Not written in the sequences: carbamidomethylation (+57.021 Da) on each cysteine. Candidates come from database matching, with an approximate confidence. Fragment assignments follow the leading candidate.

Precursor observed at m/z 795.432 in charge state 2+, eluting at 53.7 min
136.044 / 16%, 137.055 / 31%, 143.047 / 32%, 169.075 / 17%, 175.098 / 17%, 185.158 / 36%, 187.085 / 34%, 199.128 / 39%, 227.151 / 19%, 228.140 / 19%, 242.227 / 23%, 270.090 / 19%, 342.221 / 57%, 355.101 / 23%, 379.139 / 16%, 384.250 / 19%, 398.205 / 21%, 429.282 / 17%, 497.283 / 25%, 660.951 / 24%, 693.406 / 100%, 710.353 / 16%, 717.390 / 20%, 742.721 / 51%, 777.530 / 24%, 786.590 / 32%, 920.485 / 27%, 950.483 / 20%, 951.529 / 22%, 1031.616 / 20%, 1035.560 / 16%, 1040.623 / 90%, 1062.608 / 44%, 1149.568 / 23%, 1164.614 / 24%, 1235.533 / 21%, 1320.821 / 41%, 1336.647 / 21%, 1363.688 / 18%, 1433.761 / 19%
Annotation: y3 = 398.205, y4 = 497.283, y6 = 693.406, y9 = 1035.560, y10 = 1149.568, y12 = 1363.688
Top candidate: ILDVNDNIPVVENK[+8.0142]
Estimated confidence: fairly confident, 90%
Elemental formula: C63[13C]6H116N16[15N]2O24
Theoretical neutral mass: 1588.8552 Da
From protein: Desmoglein-2 (DSG2, Q14126)
Location: 262-275
Species: Homo sapiens
Observed mass: 1588.849 Da
Residues the ladder does not order: D3-V4, D6-I8, P9-V10, E12-K14

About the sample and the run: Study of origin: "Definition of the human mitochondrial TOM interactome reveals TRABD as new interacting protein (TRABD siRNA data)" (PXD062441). Source species: Homo sapiens. Sample conditions: strain: HEK293 Flp-In T-REx; material: whole cell lysate; medium: SILAC DMEM high glucose with 10% dialyzed FBS; time: 72 h after siRNA transfection; silac mix: TRABD siRNA versus non-targeting siRNA. The proteins had been digested by trypsin. Run on Orbitrap Ascend, fragmented with HCD.